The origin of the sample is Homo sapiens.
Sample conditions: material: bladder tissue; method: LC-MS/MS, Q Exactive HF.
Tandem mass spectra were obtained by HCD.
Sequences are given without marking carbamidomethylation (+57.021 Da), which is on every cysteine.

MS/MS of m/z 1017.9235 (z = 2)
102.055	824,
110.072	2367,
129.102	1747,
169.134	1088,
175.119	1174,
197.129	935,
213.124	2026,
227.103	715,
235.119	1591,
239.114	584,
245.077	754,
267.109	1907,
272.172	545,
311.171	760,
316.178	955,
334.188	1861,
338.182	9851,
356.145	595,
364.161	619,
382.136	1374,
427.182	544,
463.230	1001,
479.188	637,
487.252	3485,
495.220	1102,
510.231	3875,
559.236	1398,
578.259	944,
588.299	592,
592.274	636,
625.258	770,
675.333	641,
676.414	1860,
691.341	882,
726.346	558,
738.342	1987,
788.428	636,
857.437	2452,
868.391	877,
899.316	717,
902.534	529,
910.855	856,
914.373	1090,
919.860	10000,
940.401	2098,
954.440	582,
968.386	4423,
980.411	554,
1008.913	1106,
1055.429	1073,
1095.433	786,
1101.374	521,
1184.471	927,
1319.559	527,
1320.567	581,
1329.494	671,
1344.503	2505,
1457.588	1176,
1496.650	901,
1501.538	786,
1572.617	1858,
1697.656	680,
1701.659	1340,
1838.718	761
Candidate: VPHEDICEDSDIDGDYR [99%]
Modifications: only the fixed ones
Mass error: +2.5 ppm
Explained intensity: 72%
Backbone bonds with an ion: 14 of 16
Source protein: Importin subunit alpha-3 (KPNA4, O00629)
Location: 51-67
Precursor neutral mass: 2033.832 Da
Stretches of unproven order: S10-D11, G14-D15
Ion assignments:
102.055	824 = Imm-E,
110.072	2367 = Imm-H,
129.102	1747 = ?,
169.134	1088 = a2,
175.119	1174 = y1,
197.129	935 = b2,
213.124	2026 = ?,
227.103	715 = ?,
235.119	1591 = internal PH,
239.114	584 = internal HE-CO,
245.077	754 = internal ED,
267.109	1907 = internal HE,
272.172	545 = ?,
311.171	760 = ?,
316.178	955 = b3-H2O,
334.188	1861 = b3,
338.182	9851 = y2,
356.145	595 = ?,
364.161	619 = internal PHE,
382.136	1374 = internal HED,
427.182	544 = ?,
463.230	1001 = b4,
479.188	637 = internal PHED,
487.252	3485 = ?,
495.220	1102 = internal HEDI,
510.231	3875 = y4,
559.236	1398 = ?,
578.259	944 = b5,
588.299	592 = ?,
592.274	636 = internal PHEDI,
625.258	770 = y5,
675.333	641 = ?,
676.414	1860 = ?,
691.341	882 = b6,
726.346	558 = ?,
738.342	1987 = y6,
788.428	636 = ?,
857.437	2452 = ?,
868.391	877 = ?,
899.316	717 = ?,
902.534	529 = ?,
910.855	856 = y15-H2O^2+,
914.373	1090 = ?,
919.860	10000 = y15^2+,
940.401	2098 = y8,
954.440	582 = ?,
968.386	4423 = y16^2+,
980.411	554 = b8,
1008.913	1106 = precursor-H2O^2+,
1055.429	1073 = y9,
1095.433	786 = b9,
1101.374	521 = ?,
1184.471	927 = y10,
1319.559	527 = ?,
1320.567	581 = ?,
1329.494	671 = ?,
1344.503	2505 = y11,
1457.588	1176 = y12,
1496.650	901 = ?,
1501.538	786 = ?,
1572.617	1858 = y13,
1697.656	680 = b15,
1701.659	1340 = y14,
1838.718	761 = y15